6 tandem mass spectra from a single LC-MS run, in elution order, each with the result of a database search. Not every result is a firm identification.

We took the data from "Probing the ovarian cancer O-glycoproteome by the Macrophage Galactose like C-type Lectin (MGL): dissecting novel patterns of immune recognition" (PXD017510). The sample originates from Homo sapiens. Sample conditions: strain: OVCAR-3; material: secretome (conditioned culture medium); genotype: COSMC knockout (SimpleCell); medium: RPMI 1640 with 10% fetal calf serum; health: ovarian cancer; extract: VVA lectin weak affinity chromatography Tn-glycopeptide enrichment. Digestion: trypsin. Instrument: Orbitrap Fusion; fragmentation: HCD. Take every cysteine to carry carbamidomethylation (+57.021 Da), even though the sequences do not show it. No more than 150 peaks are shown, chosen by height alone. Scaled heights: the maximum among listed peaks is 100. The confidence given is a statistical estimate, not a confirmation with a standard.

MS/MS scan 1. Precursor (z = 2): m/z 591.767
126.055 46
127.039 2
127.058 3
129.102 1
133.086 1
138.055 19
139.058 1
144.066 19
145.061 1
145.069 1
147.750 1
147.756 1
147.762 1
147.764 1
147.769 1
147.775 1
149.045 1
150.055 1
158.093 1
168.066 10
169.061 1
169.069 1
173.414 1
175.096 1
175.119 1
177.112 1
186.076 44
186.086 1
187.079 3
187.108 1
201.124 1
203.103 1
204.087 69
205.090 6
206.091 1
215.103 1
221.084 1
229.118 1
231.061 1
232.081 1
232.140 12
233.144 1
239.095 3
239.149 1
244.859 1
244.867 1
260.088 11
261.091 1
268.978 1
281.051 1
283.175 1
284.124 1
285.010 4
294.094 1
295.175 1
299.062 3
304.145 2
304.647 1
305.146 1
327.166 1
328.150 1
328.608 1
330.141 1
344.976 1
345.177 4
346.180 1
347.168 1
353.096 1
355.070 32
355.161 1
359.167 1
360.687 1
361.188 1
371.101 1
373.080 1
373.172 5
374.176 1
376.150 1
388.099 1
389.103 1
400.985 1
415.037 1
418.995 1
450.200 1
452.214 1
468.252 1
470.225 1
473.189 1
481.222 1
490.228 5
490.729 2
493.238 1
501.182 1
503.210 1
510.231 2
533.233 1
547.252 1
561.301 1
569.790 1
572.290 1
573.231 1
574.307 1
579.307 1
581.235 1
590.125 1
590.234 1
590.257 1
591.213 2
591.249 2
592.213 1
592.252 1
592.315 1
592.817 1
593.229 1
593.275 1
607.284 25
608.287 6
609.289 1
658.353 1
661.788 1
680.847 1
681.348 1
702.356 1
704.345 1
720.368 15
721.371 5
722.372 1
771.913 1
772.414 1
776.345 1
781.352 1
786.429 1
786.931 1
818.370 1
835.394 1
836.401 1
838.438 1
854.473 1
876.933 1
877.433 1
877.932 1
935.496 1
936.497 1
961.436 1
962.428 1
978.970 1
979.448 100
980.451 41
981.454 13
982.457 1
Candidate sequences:
1. S[Glycan:O-HexNAc1]GDLPYDGR	0.90
Modifications: O-linked sugar of composition HexNAc1 on S1
Species: Homo sapiens
Fragment annotation:
y2	232.140
y4	510.231
y5	607.284
y5^2	304.145
y6	720.368
y6^2	360.687
y7	835.394
b2	145.061
b3	260.088
b4	373.172
a4	345.177
oxonium HexNAc fragment	138.055
oxonium HexNAc fragment	144.066
oxonium HexNAc-2H2O	168.066
oxonium HexNAc-H2O	186.076
oxonium HexNAc	204.087
Y0^2	490.228
Y0	979.448
int. DL-CO	201.124
int. DL	229.118
int. PYD	376.150
oxonium HexNAc fragment+i	139.058
oxonium HexNAc fragment+i	145.069
oxonium HexNAc-2H2O+i	169.069
oxonium HexNAc-H2O+i	187.079
oxonium HexNAc+i	205.090
oxonium HexNAc+2i	206.091
y2+i	233.144
b3+i	261.091
y5^2+i	304.647
y5^2+2i	305.146
a4+i	346.180
y6^2+i	361.188
b4+i	374.176
Y0^2+i	490.729
y5+i	608.287
y5+2i	609.289
y6+i	721.371
y6+2i	722.372
y7+i	836.401
Y0+i	980.451
Y0+2i	981.454
Y0+3i	982.457

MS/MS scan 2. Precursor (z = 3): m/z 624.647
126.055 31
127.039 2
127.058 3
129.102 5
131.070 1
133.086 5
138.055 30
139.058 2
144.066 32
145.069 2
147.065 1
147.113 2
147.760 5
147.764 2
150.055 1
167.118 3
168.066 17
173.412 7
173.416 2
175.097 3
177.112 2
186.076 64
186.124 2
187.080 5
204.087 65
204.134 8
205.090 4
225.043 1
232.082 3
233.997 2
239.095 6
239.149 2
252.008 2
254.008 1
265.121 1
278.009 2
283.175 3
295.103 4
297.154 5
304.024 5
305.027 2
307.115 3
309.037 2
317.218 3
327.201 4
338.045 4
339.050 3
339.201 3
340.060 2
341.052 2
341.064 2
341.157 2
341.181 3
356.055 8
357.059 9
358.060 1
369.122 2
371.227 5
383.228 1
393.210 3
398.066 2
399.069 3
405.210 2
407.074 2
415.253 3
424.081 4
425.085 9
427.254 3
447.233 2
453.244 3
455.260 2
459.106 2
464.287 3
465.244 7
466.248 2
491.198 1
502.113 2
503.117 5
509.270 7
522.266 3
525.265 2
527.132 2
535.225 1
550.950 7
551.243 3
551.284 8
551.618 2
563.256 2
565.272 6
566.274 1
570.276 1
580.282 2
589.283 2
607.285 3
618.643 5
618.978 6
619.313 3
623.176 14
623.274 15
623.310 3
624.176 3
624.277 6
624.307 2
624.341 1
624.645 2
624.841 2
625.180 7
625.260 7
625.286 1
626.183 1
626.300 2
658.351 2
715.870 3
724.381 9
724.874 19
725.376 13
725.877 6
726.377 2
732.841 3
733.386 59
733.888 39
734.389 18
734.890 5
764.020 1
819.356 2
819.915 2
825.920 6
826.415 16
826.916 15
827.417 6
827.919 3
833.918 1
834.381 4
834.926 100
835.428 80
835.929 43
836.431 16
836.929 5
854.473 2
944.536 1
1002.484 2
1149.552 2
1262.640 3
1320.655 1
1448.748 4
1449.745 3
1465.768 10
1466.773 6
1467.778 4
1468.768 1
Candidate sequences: none found

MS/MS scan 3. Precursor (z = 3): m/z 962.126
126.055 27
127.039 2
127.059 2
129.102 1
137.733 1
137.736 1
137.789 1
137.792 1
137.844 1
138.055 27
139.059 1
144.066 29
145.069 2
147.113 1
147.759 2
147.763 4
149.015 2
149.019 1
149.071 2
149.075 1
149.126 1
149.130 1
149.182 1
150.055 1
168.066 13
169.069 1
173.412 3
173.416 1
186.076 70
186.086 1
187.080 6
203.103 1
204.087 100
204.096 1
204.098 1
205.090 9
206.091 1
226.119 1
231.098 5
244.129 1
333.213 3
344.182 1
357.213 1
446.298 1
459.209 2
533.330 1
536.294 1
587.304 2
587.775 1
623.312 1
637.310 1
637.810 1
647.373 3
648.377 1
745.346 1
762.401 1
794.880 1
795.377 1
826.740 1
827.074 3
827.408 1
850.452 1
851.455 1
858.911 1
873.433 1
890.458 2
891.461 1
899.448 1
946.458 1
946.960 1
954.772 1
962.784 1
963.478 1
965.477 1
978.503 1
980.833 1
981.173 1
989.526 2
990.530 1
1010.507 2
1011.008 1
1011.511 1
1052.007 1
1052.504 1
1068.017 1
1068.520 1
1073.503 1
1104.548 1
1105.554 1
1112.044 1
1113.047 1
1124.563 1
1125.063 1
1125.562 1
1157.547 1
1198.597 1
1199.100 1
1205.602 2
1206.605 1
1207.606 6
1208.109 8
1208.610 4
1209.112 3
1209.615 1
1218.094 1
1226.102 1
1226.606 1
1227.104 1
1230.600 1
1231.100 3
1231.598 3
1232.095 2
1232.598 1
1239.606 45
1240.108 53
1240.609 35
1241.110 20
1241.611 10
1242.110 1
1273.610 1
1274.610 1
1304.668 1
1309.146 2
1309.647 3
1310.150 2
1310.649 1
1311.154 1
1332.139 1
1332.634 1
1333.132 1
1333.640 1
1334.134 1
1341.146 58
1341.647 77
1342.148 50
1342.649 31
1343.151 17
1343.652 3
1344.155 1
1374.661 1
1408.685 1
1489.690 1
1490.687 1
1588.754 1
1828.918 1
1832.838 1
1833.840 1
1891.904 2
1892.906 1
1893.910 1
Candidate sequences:
1. TEIDKPSQM[Oxidation]QVTDVQDNSISVK, carrying O-linked sugar of composition HexNAc2 (+406.159 Da) at an undetermined site	0.90
Fragment annotation:
y3	333.213
y6	647.373
y7	762.401
y8	890.458
y9	989.526
y10	1104.548
y11	1205.602
y17	1891.904
y18^2	1010.507
y19^2	1068.017
y20^2	1124.563
b2	231.098
b4	459.209
b5	587.304
b13	1489.690
y1-H2O	129.102
y18-CH4SO^2	978.503
b11-CH4SO	1209.615
a2	203.103
oxonium HexNAc fragment	138.055
oxonium HexNAc fragment	144.066
oxonium HexNAc-2H2O	168.066
oxonium HexNAc-H2O	186.076
oxonium HexNAc	204.087
Y0^3	826.740
Y0^2	1239.606
Y1^2	1341.146
int. DK	244.129
int. IDK	357.213
oxonium HexNAc fragment+i	139.059
oxonium HexNAc fragment+i	145.069
oxonium HexNAc-2H2O+i	169.069
oxonium HexNAc-H2O+i	187.080
oxonium HexNAc+i	205.090
oxonium HexNAc+2i	206.091
y6+i	648.377
Y0^3+i	827.074
Y0^3+2i	827.408
y8+i	891.461
y9+i	990.530
y18^2+i	1011.008
y18^2+2i	1011.511
y19^2+i	1068.520
y10+i	1105.554
y20^2+i	1125.063
y20^2+2i	1125.562
y11+i	1206.605
Y0^2+i	1240.108
Y0^2+2i	1240.609
Y0^2+3i	1241.110
Y1^2+i	1341.647
Y1^2+2i	1342.148
Y1^2+3i	1342.649
b13+i	1490.687
y17+i	1892.906
y17+2i	1893.910

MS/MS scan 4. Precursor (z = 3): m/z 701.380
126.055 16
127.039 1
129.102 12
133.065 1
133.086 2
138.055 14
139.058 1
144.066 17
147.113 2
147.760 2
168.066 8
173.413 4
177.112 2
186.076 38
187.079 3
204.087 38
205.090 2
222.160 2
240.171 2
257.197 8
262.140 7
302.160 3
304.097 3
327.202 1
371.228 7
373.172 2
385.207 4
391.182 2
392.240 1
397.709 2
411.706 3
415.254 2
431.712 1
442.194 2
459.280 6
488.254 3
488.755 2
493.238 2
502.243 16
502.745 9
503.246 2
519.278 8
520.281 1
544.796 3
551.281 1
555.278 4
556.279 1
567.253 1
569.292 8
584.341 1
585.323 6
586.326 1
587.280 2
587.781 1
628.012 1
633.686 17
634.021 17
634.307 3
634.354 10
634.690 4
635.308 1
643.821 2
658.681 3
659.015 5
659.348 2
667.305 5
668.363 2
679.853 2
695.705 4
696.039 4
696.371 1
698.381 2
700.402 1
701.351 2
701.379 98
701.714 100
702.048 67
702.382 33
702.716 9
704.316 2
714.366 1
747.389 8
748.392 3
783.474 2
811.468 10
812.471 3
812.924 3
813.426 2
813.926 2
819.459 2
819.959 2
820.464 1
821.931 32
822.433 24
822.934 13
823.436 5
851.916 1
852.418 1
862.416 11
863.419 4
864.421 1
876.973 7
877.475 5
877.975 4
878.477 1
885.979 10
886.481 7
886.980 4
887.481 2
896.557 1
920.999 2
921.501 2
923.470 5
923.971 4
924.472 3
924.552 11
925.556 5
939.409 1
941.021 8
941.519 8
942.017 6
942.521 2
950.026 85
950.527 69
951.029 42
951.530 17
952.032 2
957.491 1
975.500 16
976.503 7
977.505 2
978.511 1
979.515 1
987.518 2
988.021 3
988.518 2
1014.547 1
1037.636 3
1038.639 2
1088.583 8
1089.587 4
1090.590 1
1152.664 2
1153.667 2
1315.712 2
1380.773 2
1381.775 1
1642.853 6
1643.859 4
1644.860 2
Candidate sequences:
1. KKPT[Glycan:O-HexNAc1]ENIIIDLDKEDK	0.90
Modifications: O-linked sugar of composition HexNAc1 on T4
Species: Homo sapiens
Fragment annotation:
y1	147.113
y2	262.140
y3	391.182
y4	519.278
y5	634.307
y6	747.389
y7	862.416
y7^2	431.712
y8	975.500
y8^2	488.254
y9	1088.583
y9^2	544.796
y11	1315.712
y14	1642.853
y14^2	821.931
y15^2	885.979
b2	257.197
b2^2	129.102
b5	584.341
b6	698.381
b7	811.468
b8	924.552
b9	1037.636
b10	1152.664
b12	1380.773
b14^2	819.459
b15^2	876.973
y3-H2O	373.172
y8-H2O	957.491
y12-NH3^2	714.366
y14-H2O^2	812.924
b2-NH3	240.171
a7	783.474
a8	896.557
oxonium HexNAc fragment	138.055
oxonium HexNAc fragment	144.066
oxonium HexNAc-2H2O	168.066
oxonium HexNAc-H2O	186.076
oxonium HexNAc	204.087
Y0^3	633.686
Y0^2	950.026
precursor^3	701.379
int. KPT	327.202
int. PTEN	442.194
int. PTENI	555.278
int. PTENII	668.363
oxonium HexNAc fragment+i	139.058
oxonium HexNAc-H2O+i	187.079
oxonium HexNAc+i	205.090
y8^2+i	488.755
y4+i	520.281
int. PTENI+i	556.279
Y0^3+i	634.021
Y0^3+2i	634.354
Y0^3+3i	634.690
y5+i	635.308
precursor^3+i	701.714
precursor^3+2i	702.048
precursor^3+3i	702.382
y6+i	748.392
b7+i	812.471
y14-H2O^2+i	813.426
y14-H2O^2+2i	813.926
b14^2+i	819.959
b14^2+2i	820.464
y14^2+i	822.433
y14^2+2i	822.934
y14^2+3i	823.436
y7+i	863.419
y7+2i	864.421
b15^2+i	877.475
b15^2+2i	877.975
b15^2+3i	878.477
y15^2+i	886.481
y15^2+2i	886.980
y15^2+3i	887.481
b8+i	925.556
Y0^2+i	950.527
Y0^2+2i	951.029
Y0^2+3i	951.530
y8+i	976.503
y8+2i	977.505
y8+3i	978.511
b9+i	1038.639
y9+i	1089.587
y9+2i	1090.590
b10+i	1153.667
b12+i	1381.775
y14+i	1643.859
y14+2i	1644.860

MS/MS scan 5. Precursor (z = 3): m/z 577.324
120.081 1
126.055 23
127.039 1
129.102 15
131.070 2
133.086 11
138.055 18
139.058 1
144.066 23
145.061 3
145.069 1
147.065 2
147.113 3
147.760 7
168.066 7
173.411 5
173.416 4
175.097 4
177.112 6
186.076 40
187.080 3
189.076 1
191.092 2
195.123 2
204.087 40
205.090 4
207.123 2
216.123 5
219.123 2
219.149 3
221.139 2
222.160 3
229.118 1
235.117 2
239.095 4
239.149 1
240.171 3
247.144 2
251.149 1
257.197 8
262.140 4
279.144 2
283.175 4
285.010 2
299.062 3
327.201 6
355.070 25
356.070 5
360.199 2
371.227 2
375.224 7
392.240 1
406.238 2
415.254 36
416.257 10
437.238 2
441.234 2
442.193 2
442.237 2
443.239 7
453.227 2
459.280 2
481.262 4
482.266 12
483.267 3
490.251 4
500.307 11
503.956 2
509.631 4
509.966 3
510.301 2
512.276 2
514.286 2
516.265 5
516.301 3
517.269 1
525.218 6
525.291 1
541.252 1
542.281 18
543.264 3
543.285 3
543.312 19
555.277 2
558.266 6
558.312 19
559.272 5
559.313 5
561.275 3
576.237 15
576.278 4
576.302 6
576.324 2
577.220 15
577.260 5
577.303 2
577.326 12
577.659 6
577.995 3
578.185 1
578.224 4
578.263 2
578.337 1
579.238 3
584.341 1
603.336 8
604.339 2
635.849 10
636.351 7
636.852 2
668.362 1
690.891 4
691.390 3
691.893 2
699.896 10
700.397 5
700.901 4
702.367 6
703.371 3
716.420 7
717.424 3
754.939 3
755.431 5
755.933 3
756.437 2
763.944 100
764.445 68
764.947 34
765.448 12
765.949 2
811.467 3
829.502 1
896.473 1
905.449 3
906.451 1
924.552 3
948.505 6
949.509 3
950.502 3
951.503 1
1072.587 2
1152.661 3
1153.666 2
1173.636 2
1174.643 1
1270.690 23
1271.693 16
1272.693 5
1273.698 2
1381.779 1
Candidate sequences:
1. KKPT[Glycan:O-HexNAc1]ENIIIDLDK	0.90
Modifications: O-linked sugar of composition HexNAc1 on T4
Species: Homo sapiens
Fragment annotation:
y1	147.113
y2	262.140
y3	375.224
y4	490.251
y5	603.336
y6	716.420
y7	829.502
y7^2	415.254
y9	1072.587
y10	1173.636
y11	1270.690
y11^2	635.849
y12^2	699.896
b2	257.197
b2^2	129.102
b5	584.341
b7	811.467
b7^2	406.238
b8	924.552
b10	1152.661
b12^2	690.891
b2-NH3	240.171
b4-H2O^2	219.149
oxonium HexNAc fragment	138.055
oxonium HexNAc fragment	144.066
oxonium HexNAc-2H2O	168.066
oxonium HexNAc-H2O	186.076
oxonium HexNAc	204.087
Y0^3	509.631
Y0^2	763.944
precursor^3	577.326
int. ID	229.118
int. KPT	327.201
int. PTEN	442.193
int. PTENI	555.277
int. PTENII	668.362
oxonium HexNAc fragment+i	139.058
oxonium HexNAc fragment+i	145.069
oxonium HexNAc-H2O+i	187.080
oxonium HexNAc+i	205.090
Y0^3+i	509.966
Y0^3+2i	510.301
precursor^3+i	577.659
precursor^3+2i	577.995
y5+i	604.339
y11^2+i	636.351
y11^2+2i	636.852
b12^2+i	691.390
b12^2+2i	691.893
y12^2+i	700.397
y12^2+2i	700.901
y6+i	717.424
Y0^2+i	764.445
Y0^2+2i	764.947
Y0^2+3i	765.448
b10+i	1153.666
y10+i	1174.643
y11+i	1271.693
y11+2i	1272.693
y11+3i	1273.698

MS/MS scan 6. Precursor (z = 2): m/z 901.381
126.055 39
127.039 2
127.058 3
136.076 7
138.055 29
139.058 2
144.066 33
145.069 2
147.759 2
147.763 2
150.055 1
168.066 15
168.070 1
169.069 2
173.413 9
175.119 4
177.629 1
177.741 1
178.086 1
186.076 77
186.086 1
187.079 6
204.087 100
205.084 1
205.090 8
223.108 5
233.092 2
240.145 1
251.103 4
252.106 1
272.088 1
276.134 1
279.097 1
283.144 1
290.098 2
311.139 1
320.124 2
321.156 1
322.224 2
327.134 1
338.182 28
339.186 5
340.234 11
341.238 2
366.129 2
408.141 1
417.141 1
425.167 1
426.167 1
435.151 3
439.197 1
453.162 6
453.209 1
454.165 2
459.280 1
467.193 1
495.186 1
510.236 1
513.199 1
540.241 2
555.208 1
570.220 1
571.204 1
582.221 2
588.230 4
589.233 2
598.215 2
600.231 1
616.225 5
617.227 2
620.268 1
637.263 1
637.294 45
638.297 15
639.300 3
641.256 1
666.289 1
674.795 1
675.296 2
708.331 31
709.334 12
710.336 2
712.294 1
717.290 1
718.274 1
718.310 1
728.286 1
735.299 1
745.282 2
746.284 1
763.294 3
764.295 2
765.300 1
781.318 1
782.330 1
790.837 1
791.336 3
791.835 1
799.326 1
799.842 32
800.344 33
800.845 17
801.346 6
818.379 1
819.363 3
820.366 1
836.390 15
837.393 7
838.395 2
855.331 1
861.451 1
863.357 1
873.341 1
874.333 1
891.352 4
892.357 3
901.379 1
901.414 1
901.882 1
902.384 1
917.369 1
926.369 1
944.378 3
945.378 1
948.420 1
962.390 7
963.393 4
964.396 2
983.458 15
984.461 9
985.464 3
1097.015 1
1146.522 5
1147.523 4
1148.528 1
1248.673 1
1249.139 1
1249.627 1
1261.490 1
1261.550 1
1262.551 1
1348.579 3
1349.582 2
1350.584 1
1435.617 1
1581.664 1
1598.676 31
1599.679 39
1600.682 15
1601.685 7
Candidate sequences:
1. YSSDYFQAPSDYR with O-linked sugar of composition HexNAc1 (+203.079 Da); the site is not settled	0.90
Fragment annotation:
y1	175.119
y2	338.182
y4	540.241
y5	637.294
y6	708.331
y7	836.390
y8	983.458
y9	1146.522
y10	1261.550
y11	1348.579
y11^2	674.795
b2	251.103
b4	453.162
b5	616.225
b6	763.294
b7	891.352
b8	962.390
y7-H2O	818.379
y7-NH3	819.363
b2-H2O	233.092
b3-H2O	320.124
b4-H2O	435.151
b5-H2O	598.215
b6-H2O	745.282
b7-H2O	873.341
b8-H2O	944.378
a2	223.108
a4	425.167
a5	588.230
a6	735.299
a7	863.357
oxonium HexNAc fragment	138.055
oxonium HexNAc fragment	144.066
oxonium HexNAc-2H2O	168.066
oxonium HexNAc-H2O	186.076
oxonium HexNAc	204.087
Y0^2	799.842
Y0	1598.676
precursor^2	901.379
int. SSD-H2O	272.088
int. FQ	276.134
int. DY	279.097
int. YF-CO	283.144
int. SSD	290.098
int. YF	311.139
int. SDY	366.129
int. DYF	426.167
int. YFQ	439.197
int. YFQA	510.236
int. SDYF	513.199
imm Y	136.076
oxonium HexNAc fragment+i	139.058
oxonium HexNAc fragment+i	145.069
oxonium HexNAc-2H2O+i	169.069
oxonium HexNAc-H2O+i	187.079
oxonium HexNAc+i	205.090
b2+i	252.106
y2+i	339.186
b4+i	454.165
a5+i	589.233
b5+i	617.227
y5+i	638.297
y5+2i	639.300
y11^2+i	675.296
y6+i	709.334
y6+2i	710.336
b6-H2O+i	746.284
b6+i	764.295
b6+2i	765.300
Y0^2+i	800.344
Y0^2+2i	800.845
Y0^2+3i	801.346
y7-NH3+i	820.366
y7+i	837.393
y7+2i	838.395
b7+i	892.357
precursor^2+i	901.882
precursor^2+2i	902.384
b8-H2O+i	945.378
b8+i	963.393
b8+2i	964.396
y8+i	984.461
y8+2i	985.464
y9+i	1147.523
y9+2i	1148.528
y10+i	1262.551
y11+i	1349.582
y11+2i	1350.584
Y0+i	1599.679
Y0+2i	1600.682
Y0+3i	1601.685